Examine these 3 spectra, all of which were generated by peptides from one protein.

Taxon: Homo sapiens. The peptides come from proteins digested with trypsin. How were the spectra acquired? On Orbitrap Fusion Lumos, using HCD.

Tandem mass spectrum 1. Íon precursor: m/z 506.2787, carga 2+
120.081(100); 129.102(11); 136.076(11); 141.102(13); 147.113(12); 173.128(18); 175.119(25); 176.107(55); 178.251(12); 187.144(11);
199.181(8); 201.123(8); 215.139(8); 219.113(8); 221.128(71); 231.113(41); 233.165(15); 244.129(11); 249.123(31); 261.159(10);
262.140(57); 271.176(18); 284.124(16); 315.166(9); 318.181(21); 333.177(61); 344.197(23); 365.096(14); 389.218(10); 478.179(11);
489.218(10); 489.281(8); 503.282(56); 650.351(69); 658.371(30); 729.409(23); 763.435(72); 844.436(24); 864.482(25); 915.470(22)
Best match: FTLFGIAN[+0.9840]K
Confidence in the match: near certain
Labelled peaks:
120.081(100) imm(F); 129.102(11) y1-H2O; 136.076(11) ?; 141.102(13) ?; 147.113(12) y1; 173.128(18) ?; 175.119(25) ?; 176.107(55) ?; 178.251(12) ?; 187.144(11) TL-CO internal;
199.181(8) ?; 201.123(8) ?; 215.139(8) TL internal; 219.113(8) ?; 221.128(71) a2; 231.113(41) b2-H2O; 233.165(15) LF-CO internal; 244.129(11) y2-H2O; 249.123(31) b2; 261.159(10) LF internal;
262.140(57) y2; 271.176(18) ?; 284.124(16) ?; 315.166(9) y3-H2O; 318.181(21) LFG internal; 333.177(61) y3; 344.197(23) b3-H2O; 365.096(14) ?; 389.218(10) FGIA internal; 478.179(11) ?;
489.218(10) ?; 489.281(8) ?; 503.282(56) y5; 650.351(69) y6; 658.371(30) ?; 729.409(23) ?; 763.435(72) y7; 844.436(24) ?; 864.482(25) y8; 915.470(22) ?

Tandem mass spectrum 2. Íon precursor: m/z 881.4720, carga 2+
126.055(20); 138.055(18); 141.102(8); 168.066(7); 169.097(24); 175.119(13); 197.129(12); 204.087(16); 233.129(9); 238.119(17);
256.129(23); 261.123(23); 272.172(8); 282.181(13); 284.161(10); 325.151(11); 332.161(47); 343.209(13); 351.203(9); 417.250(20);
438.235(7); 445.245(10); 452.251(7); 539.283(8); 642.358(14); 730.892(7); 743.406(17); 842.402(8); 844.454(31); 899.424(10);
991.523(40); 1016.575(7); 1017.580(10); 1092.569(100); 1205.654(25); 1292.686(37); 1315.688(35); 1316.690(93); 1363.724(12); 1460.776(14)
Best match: LTSPASITFTTGLEAPR
Confidence in the match: near certain
Labelled peaks:
126.055(20) ?; 138.055(18) ?; 141.102(8) PA-CO internal; 168.066(7) ?; 169.097(24) PA internal; 175.119(13) y1; 197.129(12) b2-H2O; 204.087(16) ?; 233.129(9) ?; 238.119(17) SPA-H2O internal;
256.129(23) SPA internal; 261.123(23) ?; 272.172(8) y2; 282.181(13) ?; 284.161(10) b3-H2O; 325.151(11) ?; 332.161(47) ?; 343.209(13) y3; 351.203(9) ?; 417.250(20) ?;
438.235(7) ?; 445.245(10) ?; 452.251(7) b5-H2O; 539.283(8) b6-H2O; 642.358(14) y6; 730.892(7) y14(2+); 743.406(17) y7; 842.402(8) ?; 844.454(31) y8; 899.424(10) ?;
991.523(40) y9; 1016.575(7) ?; 1017.580(10) ?; 1092.569(100) y10; 1205.654(25) y11; 1292.686(37) y12; 1315.688(35) ?; 1316.690(93) ?; 1363.724(12) y13; 1460.776(14) y14

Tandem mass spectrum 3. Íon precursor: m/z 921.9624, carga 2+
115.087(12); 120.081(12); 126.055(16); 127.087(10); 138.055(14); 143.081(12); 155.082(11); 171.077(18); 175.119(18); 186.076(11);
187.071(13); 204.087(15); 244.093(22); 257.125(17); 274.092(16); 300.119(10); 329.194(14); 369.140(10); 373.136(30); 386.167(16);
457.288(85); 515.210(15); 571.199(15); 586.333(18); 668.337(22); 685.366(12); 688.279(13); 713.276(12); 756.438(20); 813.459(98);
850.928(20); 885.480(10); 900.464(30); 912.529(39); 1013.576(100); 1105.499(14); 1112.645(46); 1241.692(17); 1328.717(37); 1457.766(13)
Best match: [+43.0058]-VGGEESEVTVGGLEPGRK
Confidence in the match: very likely
Labelled peaks:
115.087(12) a1; 120.081(12) ?; 126.055(16) ?; 127.087(10) PG-CO internal; 138.055(14) ?; 143.081(12) b1; 155.082(11) PG internal; 171.077(18) ?; 175.119(18) ?; 186.076(11) ?;
187.071(13) GE internal; 204.087(15) ?; 244.093(22) GGE internal; 257.125(17) b3; 274.092(16) ?; 300.119(10) ?; 329.194(14) ?; 369.140(10) ?; 373.136(30) GGEE internal; 386.167(16) b4;
457.288(85) y4; 515.210(15) b5; 571.199(15) ?; 586.333(18) y5; 668.337(22) ?; 685.366(12) ?; 688.279(13) ?; 713.276(12) b7-H2O; 756.438(20) y7; 813.459(98) y8;
850.928(20) y17(2+); 885.480(10) ?; 900.464(30) ?; 912.529(39) y9; 1013.576(100) y10; 1105.499(14) ?; 1112.645(46) y11; 1241.692(17) y12; 1328.717(37) y13; 1457.766(13) y14

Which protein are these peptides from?
Tenascin-X (TNXB, P22105).